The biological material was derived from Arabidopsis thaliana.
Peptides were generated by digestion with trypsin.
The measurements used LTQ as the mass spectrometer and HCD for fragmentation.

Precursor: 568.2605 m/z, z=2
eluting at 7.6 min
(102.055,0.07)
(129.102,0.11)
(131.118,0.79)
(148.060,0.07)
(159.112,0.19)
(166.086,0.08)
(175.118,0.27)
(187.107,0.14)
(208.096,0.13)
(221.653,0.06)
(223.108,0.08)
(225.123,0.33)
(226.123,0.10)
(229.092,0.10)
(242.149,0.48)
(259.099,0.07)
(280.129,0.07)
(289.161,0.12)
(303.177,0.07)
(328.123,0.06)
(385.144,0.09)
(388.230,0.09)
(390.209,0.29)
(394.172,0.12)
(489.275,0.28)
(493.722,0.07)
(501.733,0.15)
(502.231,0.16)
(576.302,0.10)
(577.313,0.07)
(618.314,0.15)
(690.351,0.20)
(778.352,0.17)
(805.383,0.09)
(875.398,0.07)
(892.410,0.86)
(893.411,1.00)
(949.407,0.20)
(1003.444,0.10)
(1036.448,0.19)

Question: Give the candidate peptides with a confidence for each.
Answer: VSGNC[+57.0215]EVSQR [99%]

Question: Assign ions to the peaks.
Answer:
m/z 390.209: y3
m/z 489.275: y4
m/z 175.118: y1
m/z 949.407: y8
m/z 159.112: a2
m/z 1036.448: y9
m/z 778.352: y6
m/z 618.314: y5
m/z 187.107: b2
m/z 226.123: b3-H2O
m/z 102.055: immonium E
m/z 303.177: y2

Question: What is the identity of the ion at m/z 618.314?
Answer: m/z 618.314, ion y5, the last 5 residues (EVSQR), charge 1+.

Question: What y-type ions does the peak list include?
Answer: y1, y2, y3, y4, y5, y6, y8 and y9.

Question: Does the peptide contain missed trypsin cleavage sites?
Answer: No missed sites.